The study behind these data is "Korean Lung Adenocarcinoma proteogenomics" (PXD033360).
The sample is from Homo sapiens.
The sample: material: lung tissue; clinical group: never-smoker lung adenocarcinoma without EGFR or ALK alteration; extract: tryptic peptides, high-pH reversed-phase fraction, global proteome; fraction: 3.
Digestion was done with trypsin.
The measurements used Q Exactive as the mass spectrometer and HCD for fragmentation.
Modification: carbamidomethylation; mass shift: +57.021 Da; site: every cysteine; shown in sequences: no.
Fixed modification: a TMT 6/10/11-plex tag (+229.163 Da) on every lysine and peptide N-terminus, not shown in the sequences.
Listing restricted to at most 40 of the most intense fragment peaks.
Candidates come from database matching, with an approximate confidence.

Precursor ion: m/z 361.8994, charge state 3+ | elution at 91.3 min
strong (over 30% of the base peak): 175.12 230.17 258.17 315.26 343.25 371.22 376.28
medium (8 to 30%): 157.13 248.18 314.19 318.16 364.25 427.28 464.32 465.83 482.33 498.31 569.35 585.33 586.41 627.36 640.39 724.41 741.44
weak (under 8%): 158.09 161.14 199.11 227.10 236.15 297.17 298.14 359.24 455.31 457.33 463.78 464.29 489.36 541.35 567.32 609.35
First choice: IPEALRR
How sure: 70%
Alternatives: IPEAIRR (prob. 25%)
These differ only by I and L, which have the same mass.
Measured neutral mass: 1082.676 Da
Peak identities (best match):
175.12,y(1)
258.17,y(4)^2+
741.44,y(6)
371.22,y(6)^2+
343.25,b(1)
569.35,b(3)
640.39,b(4)
158.09,y(1)-NH3
314.19,y(2)-NH3
427.28,y(3)-NH3
498.31,y(4)-NH3
627.36,y(5)-NH3
724.41,y(6)-NH3
315.26,a(1)
541.35,a(3)
199.11,internal-PE-CO
227.10,internal-PE
298.14,internal-PEA
567.32,internal-PEALR
230.17,whole tag